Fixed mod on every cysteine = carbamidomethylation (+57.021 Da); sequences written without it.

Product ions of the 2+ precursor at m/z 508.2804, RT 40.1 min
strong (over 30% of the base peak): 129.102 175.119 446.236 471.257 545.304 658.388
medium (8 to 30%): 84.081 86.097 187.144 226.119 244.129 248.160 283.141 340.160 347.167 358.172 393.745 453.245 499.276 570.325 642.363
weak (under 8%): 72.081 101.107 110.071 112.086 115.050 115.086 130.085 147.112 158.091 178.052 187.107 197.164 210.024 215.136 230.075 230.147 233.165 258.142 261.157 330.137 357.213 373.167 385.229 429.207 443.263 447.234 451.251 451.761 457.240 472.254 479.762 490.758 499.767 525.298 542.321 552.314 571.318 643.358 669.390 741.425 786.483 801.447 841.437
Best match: GGDKLVVGDR, 0.99
Mods: none
Molecular formula: C42H74N14O15
Monoisotopic mass: 1014.5458 Da
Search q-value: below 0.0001
Protein match: Beta sliding clamp (dnaN, Q9I7C4)
Position in protein: 252-261
Taxon: Pseudomonas aeruginosa
Observed mass: 1014.546 Da
Residues the ladder does not order: G8-D9
Peaks accounted for: 72.081: immonium V, 84.081: immonium K-NH3, 86.097: immonium L/I, 101.107: immonium K, 112.086: immonium R-NH3, 115.050: b2, 158.091: y1-NH3, 175.119: y1, 230.075: b3, 244.129: DK internal, 330.137: y3-NH3, 340.160: b4-H2O, 347.167: y3, 357.213: DKL internal, 358.172: b4, 385.229: y7-NH3(2+), 393.745: y7(2+), 429.207: y4-NH3, 443.263: a5, 446.236: y4, 453.245: b5-H2O, 471.257: b5, 499.276: precursor-H2O(2+), 499.767: precursor-NH3(2+), 545.304: y5, 552.314: b6-H2O, 570.325: b6, 658.388: y6, 669.390: b7, 786.483: y7, 841.437: b9

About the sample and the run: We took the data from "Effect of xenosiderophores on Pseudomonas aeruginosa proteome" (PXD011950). The sample is from Pseudomonas aeruginosa PAO1. Sample conditions: strain: PAO1; material: cell lysate; medium: iron-starvation medium. Enzyme used for proteolysis: trypsin. Source instrument: Q Exactive.